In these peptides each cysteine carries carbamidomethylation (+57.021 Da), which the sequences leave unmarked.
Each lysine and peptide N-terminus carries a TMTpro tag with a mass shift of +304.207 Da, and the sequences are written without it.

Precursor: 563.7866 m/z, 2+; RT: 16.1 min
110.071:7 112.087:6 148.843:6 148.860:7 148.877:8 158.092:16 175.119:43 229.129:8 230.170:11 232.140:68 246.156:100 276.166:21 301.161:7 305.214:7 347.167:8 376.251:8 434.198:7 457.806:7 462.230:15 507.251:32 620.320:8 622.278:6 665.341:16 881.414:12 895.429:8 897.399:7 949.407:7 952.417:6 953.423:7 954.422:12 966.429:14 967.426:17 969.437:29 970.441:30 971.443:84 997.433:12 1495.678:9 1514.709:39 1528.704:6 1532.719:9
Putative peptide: ATSESDGR - 0.99
Mods: only the fixed ones
Theoretical neutral mass: 1125.5587 Da
Precursor error: -0.0 ppm
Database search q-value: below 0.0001
Protein: Oxysterol-binding protein-related protein 8 (Osbpl8, B9EJ86)
Location: 247-254
Protein's organism: Mus musculus
Precursor neutral mass: 1125.559 Da
Peaks accounted for: 112.09 = Imm-R-NH3; 158.09 = y1-NH3; 175.12 = y1; 232.14 = y2; 305.21 = cleaved tag; 347.17 = y3; 376.25 = b1; 434.20 = y4; 895.43 = b6

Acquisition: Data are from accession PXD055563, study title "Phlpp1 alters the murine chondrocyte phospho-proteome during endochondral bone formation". Sample source (organism): Mus musculus. Sample details: material: chondrocytes; extract: total protein (unenriched); fraction: 09. For digestion, trypsin was used. Note that the instrument was Orbitrap Fusion Lumos.